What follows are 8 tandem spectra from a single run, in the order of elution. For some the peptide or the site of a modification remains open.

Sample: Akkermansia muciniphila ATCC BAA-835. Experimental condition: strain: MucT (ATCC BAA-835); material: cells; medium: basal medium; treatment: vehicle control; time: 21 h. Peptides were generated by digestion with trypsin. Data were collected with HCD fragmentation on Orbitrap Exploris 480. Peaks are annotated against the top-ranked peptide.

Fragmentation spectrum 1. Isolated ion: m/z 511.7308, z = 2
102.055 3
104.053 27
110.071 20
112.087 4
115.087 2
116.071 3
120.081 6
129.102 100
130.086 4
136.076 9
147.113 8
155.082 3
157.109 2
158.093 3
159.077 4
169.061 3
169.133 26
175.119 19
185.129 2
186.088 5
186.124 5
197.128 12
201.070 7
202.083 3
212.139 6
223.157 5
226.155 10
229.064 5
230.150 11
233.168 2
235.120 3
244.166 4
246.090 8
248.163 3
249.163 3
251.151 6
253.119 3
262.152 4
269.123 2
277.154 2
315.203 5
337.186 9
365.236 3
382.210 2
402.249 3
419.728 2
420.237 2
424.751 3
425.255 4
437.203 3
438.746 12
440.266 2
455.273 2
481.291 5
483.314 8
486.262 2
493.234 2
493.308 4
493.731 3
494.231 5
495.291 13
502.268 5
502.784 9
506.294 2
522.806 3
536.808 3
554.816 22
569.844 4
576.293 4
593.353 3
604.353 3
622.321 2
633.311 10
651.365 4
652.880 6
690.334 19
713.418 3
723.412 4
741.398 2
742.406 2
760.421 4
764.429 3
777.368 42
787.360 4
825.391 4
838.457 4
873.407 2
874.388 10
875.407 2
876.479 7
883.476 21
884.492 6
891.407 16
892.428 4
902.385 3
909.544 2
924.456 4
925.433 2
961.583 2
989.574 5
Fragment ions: {"104.05": "imm M", "112.09": "imm R-NH3", "157.11": "y1-H2O", "158.09": "y1-NH3", "175.12": "y1", "202.08": "internal SGG", "229.06": "b2-NH3", "246.09": "b2", "402.25": "y3", "437.20": "y8-H2O^2+", "576.29": "y4", "633.31": "y5", "690.33": "y6", "777.37": "y7", "873.41": "y8-H2O", "874.39": "y8-NH3", "891.41": "y8"}
Rank 1: MNSGGC(+71.04)NIR (confidence 0.90)
Share of listed intensity explained: 26%
Protein: Glycosyl hydrolase family 98 putative carbohydrate-binding module domain-containing protein (Amuc_0026, B2UL84)
Residues whose order the peaks leave open: N7-I8

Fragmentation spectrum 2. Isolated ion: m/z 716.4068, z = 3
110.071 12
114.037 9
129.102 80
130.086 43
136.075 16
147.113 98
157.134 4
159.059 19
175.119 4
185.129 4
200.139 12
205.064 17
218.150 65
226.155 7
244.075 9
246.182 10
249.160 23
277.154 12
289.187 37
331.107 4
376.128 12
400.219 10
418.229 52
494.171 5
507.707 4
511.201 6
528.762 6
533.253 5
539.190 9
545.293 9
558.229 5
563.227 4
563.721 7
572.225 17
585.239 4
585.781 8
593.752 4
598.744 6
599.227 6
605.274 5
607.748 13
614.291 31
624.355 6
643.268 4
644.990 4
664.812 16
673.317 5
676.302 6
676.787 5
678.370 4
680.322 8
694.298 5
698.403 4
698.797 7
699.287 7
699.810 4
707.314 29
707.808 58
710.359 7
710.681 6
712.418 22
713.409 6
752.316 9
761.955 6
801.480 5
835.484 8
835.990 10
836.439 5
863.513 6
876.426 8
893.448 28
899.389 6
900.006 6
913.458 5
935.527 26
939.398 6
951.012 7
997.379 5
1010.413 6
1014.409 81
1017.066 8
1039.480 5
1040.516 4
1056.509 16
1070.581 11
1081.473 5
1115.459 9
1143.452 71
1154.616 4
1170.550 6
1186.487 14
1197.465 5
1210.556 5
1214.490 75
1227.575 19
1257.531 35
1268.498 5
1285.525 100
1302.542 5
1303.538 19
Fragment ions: {"129.10": "y1-H2O", "130.09": "y1-NH3", "136.08": "imm Y", "147.11": "y1", "246.18": "y2", "249.16": "a2", "277.15": "b2", "545.29": "y5", "678.37": "y18^3+", "712.42": "y13^2+", "761.96": "y14^2+", "801.48": "y7", "835.48": "y15^2+", "835.99": "y15^2+ isotope", "900.01": "y16^2+", "935.53": "y17^2+", "951.01": "b17^2+", "1017.07": "y18^2+", "1070.58": "y10"}
Rank 1: IYAEFVPKKPGDKKPSDVK at M+1 (confidence 0.99)
Share of listed intensity explained: 25%
Protein: Organic solvent tolerance-like N-terminal domain-containing protein (Amuc_0678, B2UPY0)
Residues whose order the peaks leave open: P7-K9, P10-D12, P15-D17

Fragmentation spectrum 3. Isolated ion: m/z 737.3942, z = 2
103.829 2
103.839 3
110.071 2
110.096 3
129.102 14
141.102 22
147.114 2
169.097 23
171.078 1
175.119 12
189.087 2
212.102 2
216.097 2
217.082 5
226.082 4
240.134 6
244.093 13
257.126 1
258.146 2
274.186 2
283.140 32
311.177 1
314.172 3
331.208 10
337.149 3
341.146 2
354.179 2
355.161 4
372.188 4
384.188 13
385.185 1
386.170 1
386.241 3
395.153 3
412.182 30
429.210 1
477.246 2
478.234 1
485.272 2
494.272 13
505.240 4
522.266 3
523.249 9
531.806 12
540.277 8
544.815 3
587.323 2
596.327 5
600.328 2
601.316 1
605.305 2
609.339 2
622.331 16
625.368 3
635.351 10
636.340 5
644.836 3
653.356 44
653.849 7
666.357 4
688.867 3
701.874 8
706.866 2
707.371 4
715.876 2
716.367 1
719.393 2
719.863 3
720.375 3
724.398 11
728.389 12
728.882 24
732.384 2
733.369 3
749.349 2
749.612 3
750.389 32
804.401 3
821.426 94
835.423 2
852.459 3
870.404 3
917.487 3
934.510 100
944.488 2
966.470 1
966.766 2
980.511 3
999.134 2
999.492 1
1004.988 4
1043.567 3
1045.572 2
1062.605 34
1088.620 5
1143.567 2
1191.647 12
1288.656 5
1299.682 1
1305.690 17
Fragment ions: {"141.10": "a2", "169.10": "b2", "175.12": "y1", "216.10": "internal NE-CO", "226.08": "internal NE-H2O", "240.13": "internal EK-H2O", "244.09": "internal NE", "257.13": "internal QQ", "258.15": "internal EK", "274.19": "y2", "283.14": "b3", "331.21": "y3", "354.18": "internal NEK-H2O", "372.19": "internal NEK", "384.19": "a4", "395.15": "b4-NH3", "412.18": "b4", "477.25": "y4-NH3", "485.27": "internal NEKL", "494.27": "y4", "522.27": "b5-H2O", "523.25": "b5-NH3", "531.81": "y9^2+", "540.28": "b5", "587.32": "y10-H2O^2+", "596.33": "y10^2+", "605.31": "y5-NH3", "622.33": "y5", "625.37": "a6", "635.35": "b6-H2O", "636.34": "b6-NH3", "644.84": "y11-NH3^2+", "653.36": "b6", "688.87": "y12^2+", "707.37": "b7-NH3", "724.40": "b7", "728.39": "precursor-H2O^2+", "728.88": "precursor-NH3^2+", "733.37": "y6-NH3", "750.39": "y6", "804.40": "y7-NH3", "821.43": "y7", "835.42": "b8-NH3", "852.46": "b8", "917.49": "y8-NH3", "934.51": "y8", "980.51": "b9", "1045.57": "y9-NH3", "1062.61": "y9", "1191.65": "y10", "1288.66": "y11-NH3", "1305.69": "y11"}
Rank 1: (+26.02)-AANEKLAQQYGVR (confidence 0.85); else other (confidence 0.15)
Share of listed intensity explained: 84%
Protein: Thioredoxin domain (Amuc_0147, B2ULU7)
Residues whose order the peaks leave open: none

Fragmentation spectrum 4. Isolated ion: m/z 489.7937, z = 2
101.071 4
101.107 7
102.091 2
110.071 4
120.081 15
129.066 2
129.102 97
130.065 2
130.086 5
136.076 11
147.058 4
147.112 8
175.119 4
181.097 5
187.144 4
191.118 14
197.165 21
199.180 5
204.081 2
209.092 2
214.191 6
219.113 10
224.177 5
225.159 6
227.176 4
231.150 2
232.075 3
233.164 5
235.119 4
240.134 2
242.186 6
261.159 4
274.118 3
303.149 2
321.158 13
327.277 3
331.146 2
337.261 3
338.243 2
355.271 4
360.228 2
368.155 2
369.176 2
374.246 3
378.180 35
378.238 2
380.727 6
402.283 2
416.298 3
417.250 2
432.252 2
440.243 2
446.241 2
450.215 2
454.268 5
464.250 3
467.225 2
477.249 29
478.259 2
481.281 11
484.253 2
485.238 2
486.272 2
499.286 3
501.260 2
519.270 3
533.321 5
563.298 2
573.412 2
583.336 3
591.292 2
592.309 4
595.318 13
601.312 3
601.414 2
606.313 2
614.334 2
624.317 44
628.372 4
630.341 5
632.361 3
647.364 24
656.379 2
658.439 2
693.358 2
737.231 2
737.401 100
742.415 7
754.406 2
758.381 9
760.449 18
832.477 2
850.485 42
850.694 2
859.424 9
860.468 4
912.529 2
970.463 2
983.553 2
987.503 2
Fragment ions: {"101.11": "a1", "120.08": "imm F", "129.10": "y1-H2O", "130.09": "y1-NH3", "147.11": "y1", "199.18": "internal IL-CO", "204.08": "internal GC(+71.04)-CO", "214.19": "a2", "224.18": "b2-H2O", "225.16": "b2-NH3", "227.18": "internal IL", "232.08": "internal GC(+71.04)", "233.16": "internal LF-CO", "242.19": "b2", "261.16": "internal LF", "303.15": "y2-H2O", "321.16": "y2", "327.28": "a3", "331.15": "internal VGC(+71.04)", "337.26": "b3-H2O", "338.24": "b3-NH3", "355.27": "b3", "360.23": "internal LFV", "374.25": "internal ILF", "378.18": "y3", "417.25": "internal LFVG", "477.25": "y4", "481.28": "precursor-NH3^2+", "624.32": "y5", "737.40": "y6", "832.48": "b7", "850.49": "y7"}
Rank 1: KILFVGC(+71.04)K (confidence 0.90)
Share of listed intensity explained: 62%
Protein: Small ribosomal subunit protein uS2 (rpsB, B2UPX6)
Residues whose order the peaks leave open: none

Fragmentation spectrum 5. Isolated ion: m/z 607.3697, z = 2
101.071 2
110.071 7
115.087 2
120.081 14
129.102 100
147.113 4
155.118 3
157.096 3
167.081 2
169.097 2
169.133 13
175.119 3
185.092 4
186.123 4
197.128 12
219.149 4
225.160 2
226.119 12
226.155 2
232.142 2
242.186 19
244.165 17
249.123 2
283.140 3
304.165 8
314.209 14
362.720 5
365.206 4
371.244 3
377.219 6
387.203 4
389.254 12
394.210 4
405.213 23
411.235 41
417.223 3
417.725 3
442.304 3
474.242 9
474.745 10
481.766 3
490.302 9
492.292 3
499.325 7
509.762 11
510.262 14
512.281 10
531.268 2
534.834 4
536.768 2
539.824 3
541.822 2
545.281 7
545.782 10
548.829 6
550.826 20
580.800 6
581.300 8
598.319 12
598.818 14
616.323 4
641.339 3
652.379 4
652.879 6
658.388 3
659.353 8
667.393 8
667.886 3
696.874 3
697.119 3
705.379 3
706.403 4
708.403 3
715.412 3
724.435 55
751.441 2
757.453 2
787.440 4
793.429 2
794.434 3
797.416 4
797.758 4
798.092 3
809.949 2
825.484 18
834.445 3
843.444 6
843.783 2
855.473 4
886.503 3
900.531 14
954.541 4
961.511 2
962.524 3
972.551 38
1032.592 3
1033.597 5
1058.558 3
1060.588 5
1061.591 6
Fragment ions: {"101.07": "imm Q", "120.08": "imm F", "225.16": "b2-NH3", "242.19": "b2", "283.14": "internal PQG", "314.21": "y3", "362.72": "y7^2+", "371.24": "b3-H2O", "377.22": "internal KFT", "389.25": "b3", "411.24": "internal PQGK", "442.30": "y4", "490.30": "b4", "499.33": "y5", "539.82": "b10-H2O^2+", "541.82": "y10-H2O^2+", "548.83": "b10^2+", "550.83": "y10^2+", "715.41": "b6", "724.44": "y7", "825.48": "y8", "900.53": "b8", "954.54": "y9-H2O", "972.55": "y9"}
Rank 1: IKFTPQGKPVV (confidence 0.99)
Share of listed intensity explained: 38%
Protein: Small ribosomal subunit protein uS8 (rpsH, B2UQM4)
Residues whose order the peaks leave open: P5-Q6, P9-V10

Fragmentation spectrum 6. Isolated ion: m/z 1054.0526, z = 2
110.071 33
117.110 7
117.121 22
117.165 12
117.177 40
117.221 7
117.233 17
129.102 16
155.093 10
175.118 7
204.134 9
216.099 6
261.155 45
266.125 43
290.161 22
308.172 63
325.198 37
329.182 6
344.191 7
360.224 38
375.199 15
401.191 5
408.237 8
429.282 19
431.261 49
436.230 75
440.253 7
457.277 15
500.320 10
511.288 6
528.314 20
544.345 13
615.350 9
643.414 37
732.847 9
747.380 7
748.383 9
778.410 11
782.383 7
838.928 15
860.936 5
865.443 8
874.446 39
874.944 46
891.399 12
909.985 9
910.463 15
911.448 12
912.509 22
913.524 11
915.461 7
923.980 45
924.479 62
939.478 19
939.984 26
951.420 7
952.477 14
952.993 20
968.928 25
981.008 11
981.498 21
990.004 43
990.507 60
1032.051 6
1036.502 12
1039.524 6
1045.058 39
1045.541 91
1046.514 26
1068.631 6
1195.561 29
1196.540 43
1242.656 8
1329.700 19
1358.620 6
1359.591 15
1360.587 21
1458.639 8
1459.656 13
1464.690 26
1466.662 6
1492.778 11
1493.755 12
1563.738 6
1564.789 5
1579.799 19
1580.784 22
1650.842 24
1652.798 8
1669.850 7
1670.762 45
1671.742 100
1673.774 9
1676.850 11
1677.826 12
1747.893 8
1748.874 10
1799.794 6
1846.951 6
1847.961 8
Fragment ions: {"129.10": "y1-H2O", "204.13": "y2", "261.16": "y3", "329.18": "internal TNI", "344.19": "b3", "360.22": "y4", "429.28": "a4", "431.26": "y5", "440.25": "b4-NH3", "457.28": "b4", "500.32": "a5", "511.29": "b5-NH3", "528.31": "b5", "544.35": "y6", "615.35": "b6", "643.41": "y7", "732.85": "b13^2+", "778.41": "b7", "782.38": "b14^2+", "838.93": "b15^2+", "865.44": "b8", "874.45": "b16^2+", "874.94": "b16^2+ isotope", "912.51": "y10", "915.46": "b17-NH3^2+", "923.98": "b17^2+", "924.48": "b17^2+ isotope", "939.48": "y18^2+", "939.98": "y18^2+ isotope", "952.48": "b18^2+", "981.01": "b19^2+", "981.50": "y19-NH3^2+", "990.00": "y19^2+", "990.51": "y19^2+ isotope", "1045.06": "precursor-H2O^2+", "1045.54": "precursor-NH3^2+", "1068.63": "y11", "1242.66": "y12", "1329.70": "y13", "1464.69": "b13", "1492.78": "y14", "1563.74": "b14", "1579.80": "y15", "1650.84": "y16", "1676.85": "b15", "1747.89": "b16", "1846.95": "b17", "1847.96": "b17 isotope"}
Rank 1: KTNIASYSC(+71.04)RPGDVIAVGGK (confidence 0.90)
Share of listed intensity explained: 52%
Protein: Small ribosomal subunit protein uS4 (rpsD, B2UNG3)
Residues whose order the peaks leave open: P11-D13

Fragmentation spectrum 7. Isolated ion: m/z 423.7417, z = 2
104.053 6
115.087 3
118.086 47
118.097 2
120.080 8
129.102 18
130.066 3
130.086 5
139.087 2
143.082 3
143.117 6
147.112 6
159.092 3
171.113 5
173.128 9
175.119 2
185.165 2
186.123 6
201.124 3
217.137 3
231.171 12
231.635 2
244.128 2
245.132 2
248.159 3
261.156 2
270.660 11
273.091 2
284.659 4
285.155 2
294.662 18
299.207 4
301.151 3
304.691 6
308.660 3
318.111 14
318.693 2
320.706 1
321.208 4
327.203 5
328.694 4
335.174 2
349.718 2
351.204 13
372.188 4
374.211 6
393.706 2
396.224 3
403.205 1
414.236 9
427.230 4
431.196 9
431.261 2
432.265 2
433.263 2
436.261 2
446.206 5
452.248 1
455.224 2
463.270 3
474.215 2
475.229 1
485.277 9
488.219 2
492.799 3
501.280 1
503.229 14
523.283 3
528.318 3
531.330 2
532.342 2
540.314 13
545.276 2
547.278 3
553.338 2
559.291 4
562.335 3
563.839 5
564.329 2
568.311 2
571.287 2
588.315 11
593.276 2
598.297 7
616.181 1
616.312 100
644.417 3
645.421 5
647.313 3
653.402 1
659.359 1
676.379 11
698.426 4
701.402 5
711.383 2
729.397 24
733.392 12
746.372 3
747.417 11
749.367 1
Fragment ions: {"104.05": "imm M", "118.09": "y1", "143.12": "a2", "171.11": "b2", "186.12": "internal GK", "217.14": "internal MI-CO", "231.17": "y2", "244.13": "internal KD", "245.13": "internal MI", "299.21": "b3", "301.15": "internal GKD", "308.66": "b6^2+", "318.11": "internal DAM", "372.19": "internal GKDA", "396.22": "b4-H2O", "414.24": "b4", "431.20": "internal DAMI", "446.21": "internal KDAM", "485.28": "b5", "588.32": "a6", "598.30": "b6-H2O", "616.31": "b6", "701.40": "a7", "711.38": "b7-H2O", "729.40": "b7", "733.39": "y7"}
Rank 1: IGKDAMIV (confidence 0.99)
Share of listed intensity explained: 51%
Protein: Large ribosomal subunit protein bL19 (rplS, B2UM93)
Residues whose order the peaks leave open: none

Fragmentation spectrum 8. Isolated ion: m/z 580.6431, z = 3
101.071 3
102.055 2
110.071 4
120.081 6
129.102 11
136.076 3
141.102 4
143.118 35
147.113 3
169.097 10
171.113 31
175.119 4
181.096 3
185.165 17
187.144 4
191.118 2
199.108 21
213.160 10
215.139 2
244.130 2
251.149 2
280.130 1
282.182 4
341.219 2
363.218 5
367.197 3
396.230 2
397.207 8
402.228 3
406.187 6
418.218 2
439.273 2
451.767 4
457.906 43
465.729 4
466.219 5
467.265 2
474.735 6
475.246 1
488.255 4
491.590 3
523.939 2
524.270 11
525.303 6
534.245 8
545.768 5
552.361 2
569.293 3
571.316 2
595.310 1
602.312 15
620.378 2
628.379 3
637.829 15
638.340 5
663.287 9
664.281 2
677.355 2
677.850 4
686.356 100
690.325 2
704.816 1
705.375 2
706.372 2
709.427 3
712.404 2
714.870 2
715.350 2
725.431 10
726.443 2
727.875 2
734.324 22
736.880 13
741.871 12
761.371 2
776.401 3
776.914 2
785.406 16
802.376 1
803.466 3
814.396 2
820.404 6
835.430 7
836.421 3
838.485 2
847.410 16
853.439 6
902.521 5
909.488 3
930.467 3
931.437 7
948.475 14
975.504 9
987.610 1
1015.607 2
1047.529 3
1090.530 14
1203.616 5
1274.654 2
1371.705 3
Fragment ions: {"101.07": "imm Q", "102.06": "imm E", "141.10": "internal PA-CO", "143.12": "a2", "169.10": "internal PA", "171.11": "b2", "175.12": "y1", "181.10": "internal PT-H2O", "199.11": "internal PT", "244.13": "internal DK", "282.18": "internal PAI", "367.20": "internal PTPA", "397.21": "internal PAID", "406.19": "y3", "488.26": "y8^2+", "491.59": "y13^3+", "523.94": "y14^3+", "525.30": "internal PAIDK", "534.25": "y4", "545.77": "y9^2+", "595.31": "internal PTPAID", "602.31": "y10^2+", "637.83": "y11^2+", "663.29": "y5", "677.36": "y12-H2O^2+", "686.36": "y12^2+", "727.88": "y13-H2O^2+", "734.32": "y6", "736.88": "y13^2+", "776.40": "y14-H2O^2+", "785.41": "y14^2+", "847.41": "y7", "975.50": "y8", "1090.53": "y9", "1203.62": "y10", "1274.65": "y11", "1371.71": "y12"}
Rank 1: GIPTPAIDKLAEQGC(+71.04)R (confidence 0.75); else other (confidence 0.25)